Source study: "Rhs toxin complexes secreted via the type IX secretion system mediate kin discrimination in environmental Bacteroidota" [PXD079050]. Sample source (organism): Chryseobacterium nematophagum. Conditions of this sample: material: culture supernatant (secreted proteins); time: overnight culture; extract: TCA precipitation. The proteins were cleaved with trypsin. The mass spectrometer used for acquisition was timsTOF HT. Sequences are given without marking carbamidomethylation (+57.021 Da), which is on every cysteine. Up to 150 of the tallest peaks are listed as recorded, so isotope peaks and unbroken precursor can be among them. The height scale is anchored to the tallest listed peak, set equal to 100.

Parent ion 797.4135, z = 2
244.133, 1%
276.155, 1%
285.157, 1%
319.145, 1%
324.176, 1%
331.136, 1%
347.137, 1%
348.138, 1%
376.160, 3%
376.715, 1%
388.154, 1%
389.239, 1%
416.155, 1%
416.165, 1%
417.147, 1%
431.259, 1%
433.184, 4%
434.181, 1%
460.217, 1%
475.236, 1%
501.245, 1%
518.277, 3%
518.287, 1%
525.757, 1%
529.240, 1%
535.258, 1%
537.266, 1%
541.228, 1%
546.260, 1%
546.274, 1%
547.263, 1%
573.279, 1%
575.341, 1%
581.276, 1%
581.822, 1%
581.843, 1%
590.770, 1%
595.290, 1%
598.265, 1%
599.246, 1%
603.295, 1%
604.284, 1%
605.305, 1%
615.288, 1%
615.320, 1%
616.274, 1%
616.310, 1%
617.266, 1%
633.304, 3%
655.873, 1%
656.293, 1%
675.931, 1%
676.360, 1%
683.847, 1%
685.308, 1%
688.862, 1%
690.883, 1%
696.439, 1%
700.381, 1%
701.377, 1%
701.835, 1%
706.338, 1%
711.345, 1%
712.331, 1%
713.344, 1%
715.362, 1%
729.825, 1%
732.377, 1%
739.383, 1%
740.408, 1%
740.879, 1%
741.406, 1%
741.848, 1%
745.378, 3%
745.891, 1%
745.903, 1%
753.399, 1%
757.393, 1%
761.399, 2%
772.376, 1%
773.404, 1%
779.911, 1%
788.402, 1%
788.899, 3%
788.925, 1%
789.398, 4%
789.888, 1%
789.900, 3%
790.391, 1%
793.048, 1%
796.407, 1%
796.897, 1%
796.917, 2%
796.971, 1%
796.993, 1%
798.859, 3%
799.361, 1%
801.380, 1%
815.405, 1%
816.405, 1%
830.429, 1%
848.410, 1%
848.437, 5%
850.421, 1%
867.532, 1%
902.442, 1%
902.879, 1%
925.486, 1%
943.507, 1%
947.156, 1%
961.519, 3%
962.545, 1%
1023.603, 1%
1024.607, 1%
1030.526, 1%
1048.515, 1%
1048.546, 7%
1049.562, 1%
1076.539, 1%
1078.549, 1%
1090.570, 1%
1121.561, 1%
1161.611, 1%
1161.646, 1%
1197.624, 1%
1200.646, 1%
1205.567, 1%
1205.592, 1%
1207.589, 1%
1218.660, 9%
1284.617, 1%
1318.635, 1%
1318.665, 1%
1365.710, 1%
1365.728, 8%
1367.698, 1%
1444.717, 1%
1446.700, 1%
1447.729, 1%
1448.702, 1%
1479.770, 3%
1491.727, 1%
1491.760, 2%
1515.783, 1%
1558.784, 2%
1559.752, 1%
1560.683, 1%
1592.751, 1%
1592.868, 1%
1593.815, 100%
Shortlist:
1. NNFGLSLSKDEIEK [0.99]
Modifications: none
Precursor mass error: +4.9 ppm
Explained intensity: 74%
Bonds covered: 13 of 13
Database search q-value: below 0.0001
Source protein: Class I SAM-dependent methyltransferase (D1632_04635, A0A3M7LCP4)
Location: 134-147
Precursor neutral mass: 1592.812 Da
Identified fragments:
- 276.155: y2+
- 389.239: y3+
- 518.277: y4+
- 761.399: y6+
- 848.437: y7+
- 1048.546: y9+
- 1161.646: y10+
- 1218.660: y11+
- 1365.728: y12+
- 1479.770: y13+
- 376.160: b3+
- 433.184: b4+
- 546.274: b5+
- 633.304: b6+
- 961.519: b9+
- 1076.539: b10+
- 1205.592: b11+
- 603.295: b11++
- 1318.665: b12+
- 1447.729: b13+
- 830.429: y7-H2O+
- 1030.526: y9-H2O+
- 1200.646: y11-H2O+
- 416.155: b4-NH3+
- 529.240: b5-NH3+
- 615.288: b6-H2O+
- 616.274: b6-NH3+
- 815.405: b8-H2O+
- 943.507: b9-H2O+
- 715.362: b13-H2O++
- 605.305: a6+
- 788.402: precursor-H2O++
- 788.899: precursor-NH3++
- 1593.815: precursor+
- 789.398: precursor-NH3++ M+1
- 789.900: precursor-NH3++ M+2
- 816.405: b8-H2O+ M+1